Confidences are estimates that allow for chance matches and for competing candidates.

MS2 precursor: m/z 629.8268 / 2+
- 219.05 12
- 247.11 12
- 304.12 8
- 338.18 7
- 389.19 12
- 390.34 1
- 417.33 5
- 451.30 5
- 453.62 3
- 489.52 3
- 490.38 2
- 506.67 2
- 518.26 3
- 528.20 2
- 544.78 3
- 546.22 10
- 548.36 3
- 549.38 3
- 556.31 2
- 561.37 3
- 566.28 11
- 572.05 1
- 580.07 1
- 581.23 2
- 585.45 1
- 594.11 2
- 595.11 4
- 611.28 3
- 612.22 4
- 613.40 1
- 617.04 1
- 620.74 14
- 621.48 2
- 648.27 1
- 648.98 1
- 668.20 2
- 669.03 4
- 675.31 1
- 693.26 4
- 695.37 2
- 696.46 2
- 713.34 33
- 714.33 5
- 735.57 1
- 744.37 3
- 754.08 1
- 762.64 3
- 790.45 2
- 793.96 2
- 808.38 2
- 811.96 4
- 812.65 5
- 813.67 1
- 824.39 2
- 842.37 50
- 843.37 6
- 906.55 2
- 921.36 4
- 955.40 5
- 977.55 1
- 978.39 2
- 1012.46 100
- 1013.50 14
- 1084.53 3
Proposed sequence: FVGLEFDLYR [high]
PTMs: none
Formula: C61H87N13O16
Monoisotopic mass: 1257.6394 Da
Backbone bonds with an ion: 9 of 9
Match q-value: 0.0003
Protein: Nodule lectin (NLEC1, Q40987)
Protein positions: 152-161
Species: Pisum sativum
Observed mass: 1257.639 Da
Ion assignments:
219.05	a2
247.11	b2
304.12	b3
338.18	y2
389.19	a4
417.33	b4
451.30	y3
518.26	a5
546.22	b5
556.31	y9^2
566.28	y4
620.74	prec-H2O^2
693.26	b6
713.34	y5
714.33	y5+i
808.38	b7
842.37	y6
843.37	y6+i
921.36	b8
955.40	y7
1012.46	y8
1013.50	y8+i
1084.53	b9

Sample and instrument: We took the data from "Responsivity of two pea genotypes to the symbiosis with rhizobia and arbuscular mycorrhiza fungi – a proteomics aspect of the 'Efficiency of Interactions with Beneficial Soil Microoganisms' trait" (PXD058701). Organism of origin: Lathyrus oleraceus. Roots ground frozen, phenol extraction with methanol/ammonium acetate precipitation, TCEP/iodoacetamide, trypsin digestion, C18 stage-tip cleanup; label-free nanoLC (PepMap C18) DDA on LTQ-Orbitrap XL. Conditions of this sample: strain: k-3358 (low responsive); material: root; treatment: non-inoculated control; time: 4 weeks growth; medium: non-sterile soil. The digesting enzyme was trypsin. The peptide ions were fragmented by CID. Expect fragment mass errors of up to 0.5 m/z.